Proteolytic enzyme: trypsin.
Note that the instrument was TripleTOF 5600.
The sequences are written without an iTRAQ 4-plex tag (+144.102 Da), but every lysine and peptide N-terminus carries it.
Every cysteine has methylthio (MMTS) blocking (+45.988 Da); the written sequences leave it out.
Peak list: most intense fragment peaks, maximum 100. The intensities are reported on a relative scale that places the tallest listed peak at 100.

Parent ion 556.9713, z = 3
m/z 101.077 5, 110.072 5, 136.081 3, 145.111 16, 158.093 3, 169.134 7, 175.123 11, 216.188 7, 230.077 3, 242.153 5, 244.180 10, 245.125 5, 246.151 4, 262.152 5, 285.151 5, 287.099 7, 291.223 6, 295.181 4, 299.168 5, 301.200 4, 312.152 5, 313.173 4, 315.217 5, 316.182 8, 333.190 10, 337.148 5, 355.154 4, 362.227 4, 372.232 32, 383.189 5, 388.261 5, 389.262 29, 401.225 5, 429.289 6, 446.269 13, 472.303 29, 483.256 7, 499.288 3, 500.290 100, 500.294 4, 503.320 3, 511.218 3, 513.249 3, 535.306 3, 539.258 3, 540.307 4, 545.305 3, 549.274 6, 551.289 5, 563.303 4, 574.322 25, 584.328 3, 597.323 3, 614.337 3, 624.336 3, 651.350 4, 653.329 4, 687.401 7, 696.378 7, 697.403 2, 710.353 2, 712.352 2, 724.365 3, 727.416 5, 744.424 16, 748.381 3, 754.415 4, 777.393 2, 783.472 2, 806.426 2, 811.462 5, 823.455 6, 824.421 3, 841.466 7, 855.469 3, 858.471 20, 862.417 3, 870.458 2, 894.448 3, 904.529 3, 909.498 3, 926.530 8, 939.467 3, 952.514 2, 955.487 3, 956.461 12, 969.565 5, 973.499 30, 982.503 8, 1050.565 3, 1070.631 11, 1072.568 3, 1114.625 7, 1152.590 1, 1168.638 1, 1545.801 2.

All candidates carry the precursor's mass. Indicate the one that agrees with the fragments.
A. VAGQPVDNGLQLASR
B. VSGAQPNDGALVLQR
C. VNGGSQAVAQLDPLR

VAGQPVDNGLQLASR, labeled A.

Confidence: 0.99
Labelled peaks: {"y(1)-NH3": 158.093, "b(1)": 244.180, "y(2)-NH3": 245.125, "y(2)": 262.152, "internal DNG": 287.099, "internal GLQ": 299.168, "internal PVD": 312.152, "b(2)": 315.217, "y(3)": 333.190, "b(3)": 372.232, "y(4)": 446.269, "b(4)-NH3": 483.256, "b(4)": 500.294, "parent-NH3 3+": 551.289, "y(5)": 574.322, "y(6)": 687.401, "y(7)-NH3": 727.416, "y(7)": 744.424, "y(8)-NH3": 841.466, "y(8)": 858.471, "y(9)-H2O": 955.487, "y(9)-NH3": 956.461, "y(9)": 973.499, "b(9)": 982.503, "y(10)": 1072.568, "y(11)-NH3": 1152.590}